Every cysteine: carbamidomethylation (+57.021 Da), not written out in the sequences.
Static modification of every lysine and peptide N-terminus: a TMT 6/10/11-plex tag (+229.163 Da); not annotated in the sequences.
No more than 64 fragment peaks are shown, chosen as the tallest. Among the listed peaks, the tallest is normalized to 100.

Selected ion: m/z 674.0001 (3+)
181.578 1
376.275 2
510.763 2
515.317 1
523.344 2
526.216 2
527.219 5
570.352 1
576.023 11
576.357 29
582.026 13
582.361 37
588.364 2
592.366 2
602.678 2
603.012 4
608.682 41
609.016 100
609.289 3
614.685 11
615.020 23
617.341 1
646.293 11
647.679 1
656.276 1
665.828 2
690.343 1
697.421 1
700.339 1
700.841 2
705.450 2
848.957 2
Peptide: REIS[Phospho]S[Phospho]RVIS[Phospho]FK
Probability correct: 0.85
Mods: phosphorylation on S4, phosphorylation on S5 and phosphorylation on S9 | Chemical formula: C74[13C]8H143N20[15N]2O30P3 | Monoisotopic mass: 2018.9762 Da | Matched intensity: 6% | Protein match: Phospholipid-transporting ATPase (PF3D7_1219600, Q8I5L4) | Residues the ladder does not order: R1-E2, I3-V7
Peak identities:
181.578 1 ?
376.275 2 y1
510.763 2 b6-H3PO4(2+)
515.317 1 b2
523.344 2 y2
526.216 2 ?
527.219 5 ?
570.352 1 ?
576.023 11 ?
576.357 29 ?
582.026 13 ?
582.361 37 ?
588.364 2 ?
592.366 2 y3-H3PO4
602.678 2 ?
603.012 4 ?
608.682 41 ?
609.016 100 ?
609.289 3 b7(2+)
614.685 11 ?
615.020 23 ?
617.341 1 ?
646.293 11 ?
647.679 1 ?
656.276 1 ?
665.828 2 b8(2+)
690.343 1 y3
697.421 1 b4-H3PO4
700.339 1 b9-H3PO4(2+)
700.841 2 b9-H3PO4(2+) iso1
705.450 2 y4-H3PO4
848.957 2 ?

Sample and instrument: Species sampled: Plasmodium falciparum 3D7. Recorded for this sample: strain: 3D7 DiCre PP7-HA:loxP; material: schizonts (saponin-lysed parasite pellet); medium: RPMI 1640 with Albumax II in human erythrocytes; extract: SMOAC phosphopeptide enrichment, basic reversed-phase fractionation; tmt channels: vehicle (DMSO) vs rapamycin-induced PP7 disruption, 5 each; fraction: fraction 4. Proteins were subjected to digestion with trypsin. Acquisition: CID on Orbitrap Eclipse.